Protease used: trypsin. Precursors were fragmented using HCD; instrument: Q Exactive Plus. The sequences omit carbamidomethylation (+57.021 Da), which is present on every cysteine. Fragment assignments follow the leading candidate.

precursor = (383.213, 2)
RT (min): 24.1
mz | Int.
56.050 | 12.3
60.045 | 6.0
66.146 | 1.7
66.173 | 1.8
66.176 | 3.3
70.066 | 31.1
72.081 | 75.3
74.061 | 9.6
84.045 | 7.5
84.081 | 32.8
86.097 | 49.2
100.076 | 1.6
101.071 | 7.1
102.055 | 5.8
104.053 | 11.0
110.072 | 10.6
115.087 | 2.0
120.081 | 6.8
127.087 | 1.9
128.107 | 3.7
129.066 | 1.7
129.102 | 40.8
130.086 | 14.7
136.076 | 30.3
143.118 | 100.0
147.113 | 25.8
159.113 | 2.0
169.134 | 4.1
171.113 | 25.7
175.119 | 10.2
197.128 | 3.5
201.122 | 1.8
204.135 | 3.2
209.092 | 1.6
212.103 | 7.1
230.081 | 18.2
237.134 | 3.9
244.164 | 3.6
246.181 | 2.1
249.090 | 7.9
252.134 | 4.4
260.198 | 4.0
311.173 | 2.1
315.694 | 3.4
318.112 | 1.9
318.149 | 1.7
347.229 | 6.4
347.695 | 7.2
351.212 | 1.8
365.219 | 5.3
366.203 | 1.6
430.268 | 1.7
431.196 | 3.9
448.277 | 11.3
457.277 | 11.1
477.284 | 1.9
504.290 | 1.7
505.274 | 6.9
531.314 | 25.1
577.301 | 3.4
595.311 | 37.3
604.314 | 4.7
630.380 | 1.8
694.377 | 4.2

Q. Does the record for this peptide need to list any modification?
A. Yes; oxidation on M3.

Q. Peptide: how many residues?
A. Its length is 7 residues.

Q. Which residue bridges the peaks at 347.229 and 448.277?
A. Subtraction gives 101.048, which matches the residue mass of threonine (T) (101.048).

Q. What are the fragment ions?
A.
y1 +K 147.113
y2 +I 260.198
y3 +S 347.229
y4 +T 448.277
y5 +M(ox) 595.311
y6 +V 694.377
y6²⁺ 347.695
b2 +AV 171.113
b3 +M(ox) 318.149
y1-H2O 129.102
y1-NH3 130.086
y4-H2O 430.268
y5-CH4SO 531.314
y5-H2O 577.301
y6-CH4SO 630.380
y6-CH4SO²⁺ 315.694
a2 143.118
parent-CH4SO²⁺ 351.212
internal SI 201.122
internal M(ox)T 249.090
S immonium 60.045
V immonium 72.081
T immonium 74.061
K-NH3 immonium 84.081
L/I immonium 86.097
M immonium 104.053

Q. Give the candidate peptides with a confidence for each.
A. AVM(ox)TSIK 99%

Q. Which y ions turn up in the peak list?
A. y1, y2, y3, y4, y5 and y6.

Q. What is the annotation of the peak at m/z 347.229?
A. Ion: y3. m/z: 347.229. Corresponds to the last 3 residues (SIK), charge 1+.

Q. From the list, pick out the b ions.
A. b2 and b3.